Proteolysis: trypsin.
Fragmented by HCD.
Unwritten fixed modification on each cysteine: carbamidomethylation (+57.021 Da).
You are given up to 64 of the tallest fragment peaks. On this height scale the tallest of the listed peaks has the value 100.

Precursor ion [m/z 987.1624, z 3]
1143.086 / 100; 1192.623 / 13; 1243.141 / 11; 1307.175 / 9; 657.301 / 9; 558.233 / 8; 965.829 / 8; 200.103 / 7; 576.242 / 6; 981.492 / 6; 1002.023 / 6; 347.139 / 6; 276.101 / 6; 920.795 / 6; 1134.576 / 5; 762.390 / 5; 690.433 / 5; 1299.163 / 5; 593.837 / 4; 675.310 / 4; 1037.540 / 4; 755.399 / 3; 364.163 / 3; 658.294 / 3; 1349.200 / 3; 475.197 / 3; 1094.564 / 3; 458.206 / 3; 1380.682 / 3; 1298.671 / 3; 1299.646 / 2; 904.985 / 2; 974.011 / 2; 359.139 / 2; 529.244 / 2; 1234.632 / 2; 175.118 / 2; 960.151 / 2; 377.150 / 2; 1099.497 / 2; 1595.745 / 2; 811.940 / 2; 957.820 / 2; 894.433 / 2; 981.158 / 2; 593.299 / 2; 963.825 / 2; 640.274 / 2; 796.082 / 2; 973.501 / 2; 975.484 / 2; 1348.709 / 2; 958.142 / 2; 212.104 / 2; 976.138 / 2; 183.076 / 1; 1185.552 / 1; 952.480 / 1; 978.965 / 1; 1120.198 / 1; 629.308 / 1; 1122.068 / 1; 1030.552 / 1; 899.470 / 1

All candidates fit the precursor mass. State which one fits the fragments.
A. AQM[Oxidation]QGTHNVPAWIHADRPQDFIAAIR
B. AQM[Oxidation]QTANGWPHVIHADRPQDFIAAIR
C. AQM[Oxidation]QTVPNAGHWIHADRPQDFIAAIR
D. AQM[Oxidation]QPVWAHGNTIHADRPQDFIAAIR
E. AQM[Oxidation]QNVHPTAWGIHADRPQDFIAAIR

AQM[Oxidation]QTVPNAGHWIHADRPQDFIAAIR, labeled C. In terms of matched b and y ions, the counts are 13 for A, 14 for B, 20 for C, 12 for D and 12 for E.

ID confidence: 99%
What each peak is:
y1 175.118
y6 690.433
y10++ 593.837
y13++ 755.399
y14++ 811.940
y15++ 904.985
y16++ 973.501
y17++ 1002.023
y18++ 1037.540
y19++ 1094.564
y20++ 1143.086
y21++ 1192.623
y22++ 1243.141
y23++ 1307.175
y24++ 1380.682
y24+++ 920.795
b2 200.103
b3 347.139
b4 475.197
b5 576.242
b6 675.310
y20-NH3++ 1134.576
y22-NH3++ 1234.632
y23-NH3++ 1298.671
b2-NH3 183.076
b5-H2O 558.233
b6-H2O 657.301
b6-NH3 658.294
prec-CH4SO+++ 965.829
prec-H2O+++ 981.158
prec-NH3+++ 981.492
internal PN 212.104
internal QM[Oxidation] 276.101
internal M[Oxidation]QT-H2O 359.139
internal M[Oxidation]QT 377.150
y16++ 13C 974.011
y23-NH3++ 13C 1299.163